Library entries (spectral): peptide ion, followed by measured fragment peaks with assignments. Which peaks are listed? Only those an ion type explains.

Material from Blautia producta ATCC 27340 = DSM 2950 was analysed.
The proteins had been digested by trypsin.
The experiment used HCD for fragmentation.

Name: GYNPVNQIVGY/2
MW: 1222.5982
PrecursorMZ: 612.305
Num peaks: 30
129.102 66 int(VG-CO)
136.075 639 Y immonium
157.096 85 int(VG)
169.133 158 int(PV-CO)
182.080 931 y1
185.164 138 int(IV-CO)
193.096 999 a2
197.128 107 int(PV)
213.158 82 int(IV)
214.153 68 int(QI-CO)
221.091 252 b2
239.102 781 y2
242.149 148 int(QI)
243.108 230 int(NQ)
311.170 239 int(NPV)
335.134 167 b3
338.171 56 y3
356.190 247 int(NQI)
432.186 79 b4
439.227 370 int(PVNQ)
455.260 66 int(VNQI)
514.227 48 b5-NH3
552.313 262 int(PVNQI)
579.312 50 y5
628.269 79 b6-NH3
651.376 81 int(PVNQIV)
756.328 166 b7-NH3
773.356 190 b7
869.410 85 b8-NH3
886.431 99 b8
Conf.: 99%